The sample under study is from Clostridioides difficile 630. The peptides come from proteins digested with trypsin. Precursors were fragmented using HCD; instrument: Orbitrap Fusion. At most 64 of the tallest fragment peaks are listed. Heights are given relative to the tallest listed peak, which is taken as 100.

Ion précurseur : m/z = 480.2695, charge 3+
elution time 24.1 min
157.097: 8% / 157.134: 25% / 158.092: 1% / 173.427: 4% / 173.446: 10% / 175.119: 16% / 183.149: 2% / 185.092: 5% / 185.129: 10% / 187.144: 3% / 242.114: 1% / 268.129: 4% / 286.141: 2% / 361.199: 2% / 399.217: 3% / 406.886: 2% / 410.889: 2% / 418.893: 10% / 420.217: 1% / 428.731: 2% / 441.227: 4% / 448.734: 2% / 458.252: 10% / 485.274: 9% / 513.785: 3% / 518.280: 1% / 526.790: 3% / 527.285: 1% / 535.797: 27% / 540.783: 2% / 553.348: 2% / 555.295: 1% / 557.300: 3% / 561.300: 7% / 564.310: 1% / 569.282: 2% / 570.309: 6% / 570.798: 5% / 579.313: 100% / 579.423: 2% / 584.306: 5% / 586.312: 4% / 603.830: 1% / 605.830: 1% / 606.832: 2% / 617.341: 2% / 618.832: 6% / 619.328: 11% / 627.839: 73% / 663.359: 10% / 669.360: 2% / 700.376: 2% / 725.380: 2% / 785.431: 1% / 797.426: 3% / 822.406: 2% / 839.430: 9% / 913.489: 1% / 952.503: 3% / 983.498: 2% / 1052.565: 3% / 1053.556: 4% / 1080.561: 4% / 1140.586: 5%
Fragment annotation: 579.313 y9^2+; 627.839 y10^2+; 535.797 y8^2+; 157.134 a2; 175.119 y1; 619.328 y10-NH3^2+; 418.893 y10^3+; 663.359 y11^2+; 185.129 b2; 458.252 y3; 839.430 y6-NH3; 485.274 y7^2+; 157.097 internal PS-CO; 618.832 y10-H2O^2+; 570.309 y9-H2O^2+; 1140.586 y9-NH3; 570.798 y9-NH3^2+; 185.092 internal PS; 586.312 y4; 1053.556 y8-NH3; 268.129 internal PST-H2O; 441.227 y3-NH3; 526.790 y8-H2O^2+; 725.380 y5-NH3; 286.141 internal PST; 361.199 y2; 428.731 y6^2+; 569.282 y4-NH3; 527.285 y8-NH3^2+; 158.092 y1-NH3; 420.217 y6-NH3^2+
Proposed peptide: LAPSTLNRQPWR (firm)
Modified residues: none; Cleavages seen: 10 of 11; Organism: Clostridioides difficile; Precursor neutral mass: 1437.787 Da